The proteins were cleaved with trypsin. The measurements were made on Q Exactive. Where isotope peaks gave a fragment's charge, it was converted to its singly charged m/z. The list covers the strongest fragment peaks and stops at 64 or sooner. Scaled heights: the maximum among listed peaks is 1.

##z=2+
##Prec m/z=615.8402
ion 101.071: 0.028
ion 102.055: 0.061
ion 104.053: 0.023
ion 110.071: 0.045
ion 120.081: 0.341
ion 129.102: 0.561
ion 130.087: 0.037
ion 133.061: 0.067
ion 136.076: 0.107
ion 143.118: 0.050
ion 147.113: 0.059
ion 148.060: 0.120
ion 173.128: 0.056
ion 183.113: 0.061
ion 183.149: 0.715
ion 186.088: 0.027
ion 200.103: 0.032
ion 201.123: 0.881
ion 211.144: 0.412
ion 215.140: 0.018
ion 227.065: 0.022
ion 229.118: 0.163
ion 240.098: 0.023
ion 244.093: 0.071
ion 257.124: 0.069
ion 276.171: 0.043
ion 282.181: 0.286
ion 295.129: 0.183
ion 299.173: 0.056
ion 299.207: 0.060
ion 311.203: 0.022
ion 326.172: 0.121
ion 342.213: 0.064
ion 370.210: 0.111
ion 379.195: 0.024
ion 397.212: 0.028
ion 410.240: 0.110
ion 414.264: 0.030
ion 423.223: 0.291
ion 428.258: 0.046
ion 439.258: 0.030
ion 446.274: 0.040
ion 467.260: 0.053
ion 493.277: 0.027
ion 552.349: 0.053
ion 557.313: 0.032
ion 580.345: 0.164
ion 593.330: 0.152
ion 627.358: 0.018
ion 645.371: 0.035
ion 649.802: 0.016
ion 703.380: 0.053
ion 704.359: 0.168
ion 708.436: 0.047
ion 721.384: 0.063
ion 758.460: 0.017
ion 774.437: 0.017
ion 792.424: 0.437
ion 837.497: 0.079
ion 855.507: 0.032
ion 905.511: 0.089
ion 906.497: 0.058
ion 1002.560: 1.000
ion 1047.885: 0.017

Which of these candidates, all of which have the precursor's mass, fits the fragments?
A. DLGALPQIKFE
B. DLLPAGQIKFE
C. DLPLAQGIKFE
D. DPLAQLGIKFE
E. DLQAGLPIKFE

Pick C, DLPLAQGIKFE. b and y ions matched to peaks: 5 for A, 8 for B, 11 for C, 7 for D and 5 for E.

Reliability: firm, 99%
Explained peaks: 148.060: y1; 295.129: y2; 423.223: y3; 593.330: y5; 721.384: y6; 792.424: y7; 905.511: y8; 1002.560: y9; 229.118: b2; 326.172: b3; 439.258: b4; 703.380: y6-H2O; 704.359: y6-NH3; 493.277: y9-NH3++; 201.123: a2; 183.149: int. LP-CO; 186.088: int. QG; 200.103: int. AQ; 211.144: int. LP; 257.124: int. AQG; 276.171: int. KF; 282.181: int. PLA; 299.173: int. QGI; 299.207: int. GIK; 370.210: int. LAQG; 410.240: int. PLAQ; 446.274: int. GIKF; 467.260: int. PLAQG; 580.345: int. PLAQGI; 101.071: imm. Q; 102.055: imm. E; 120.081: imm. F